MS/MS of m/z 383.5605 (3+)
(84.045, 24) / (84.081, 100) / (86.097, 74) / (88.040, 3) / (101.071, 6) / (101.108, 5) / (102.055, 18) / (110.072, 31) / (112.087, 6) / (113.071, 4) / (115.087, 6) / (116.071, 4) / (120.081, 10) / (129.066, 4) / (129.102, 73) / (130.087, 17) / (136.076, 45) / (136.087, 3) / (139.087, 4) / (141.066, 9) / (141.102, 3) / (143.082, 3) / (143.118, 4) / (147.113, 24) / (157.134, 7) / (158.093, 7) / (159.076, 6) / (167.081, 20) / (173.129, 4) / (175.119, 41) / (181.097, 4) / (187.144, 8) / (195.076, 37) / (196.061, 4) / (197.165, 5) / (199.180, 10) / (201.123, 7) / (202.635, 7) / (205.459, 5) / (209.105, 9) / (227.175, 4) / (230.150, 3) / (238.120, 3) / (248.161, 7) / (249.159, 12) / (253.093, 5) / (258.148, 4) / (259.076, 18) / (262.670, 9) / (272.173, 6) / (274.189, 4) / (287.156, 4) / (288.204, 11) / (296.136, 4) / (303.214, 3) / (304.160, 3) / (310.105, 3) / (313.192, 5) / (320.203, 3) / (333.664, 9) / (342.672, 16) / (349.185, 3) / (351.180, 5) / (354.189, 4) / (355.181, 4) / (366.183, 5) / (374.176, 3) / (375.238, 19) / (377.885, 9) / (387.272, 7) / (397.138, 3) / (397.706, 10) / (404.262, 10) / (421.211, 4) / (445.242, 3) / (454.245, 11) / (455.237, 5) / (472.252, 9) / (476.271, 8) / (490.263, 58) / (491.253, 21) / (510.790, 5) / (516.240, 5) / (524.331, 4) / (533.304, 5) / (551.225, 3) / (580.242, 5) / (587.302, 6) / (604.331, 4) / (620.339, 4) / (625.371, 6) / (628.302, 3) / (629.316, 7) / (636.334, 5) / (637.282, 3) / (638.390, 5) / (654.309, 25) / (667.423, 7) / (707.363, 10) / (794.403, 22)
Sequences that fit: {"KLLSSSETKR": "99%"}
PTMs: none
Elemental formula: C48H89N15O17
Error: +3.1 ppm
Backbone bonds with an ion: 9 of 9
Protein: Metastasis-associated protein MTA1 (MTA1, Q13330)
Organism: Homo sapiens
Stretches of unproven order: none
Peak annotations: {"Imm-E-H2O": 84.045, "Imm-K-NH3": 84.081, "Imm-L/I": 86.097, "a1": 101.108, "Imm-E": 102.055, "Imm-R-NH3": 112.087, "y1-NH3": 158.093, "y1": 175.119, "y3++": 202.635, "y4-H2O++": 258.148, "y2": 303.214, "y6++": 354.189, "prec-NH3+++": 377.885, "y7++": 397.706, "y3": 404.262, "y8-H2O++": 445.242, "y8++": 454.245, "y9++": 510.790, "y4": 533.304, "y5": 620.339, "y6": 707.363, "y7": 794.403}

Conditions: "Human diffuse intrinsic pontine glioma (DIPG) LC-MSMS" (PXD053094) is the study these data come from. Sample from Homo sapiens. Whole-cell lysates of DIPG cells immunoprecipitated with anti-Flag affinity gel, eluates run on SDS-PAGE, Coomassie-stained bands excised, in-gel digested and analysed by LC-MS/MS on a Q Exactive HF; database search against human UniProt at 1% FDR. Recorded for this sample: material: anti-Flag immunoprecipitate from whole-cell lysate; extract: Flag affinity pull-down, SDS-PAGE gel bands. For digestion, trypsin was used. Instrument: Q Exactive HF, HCD.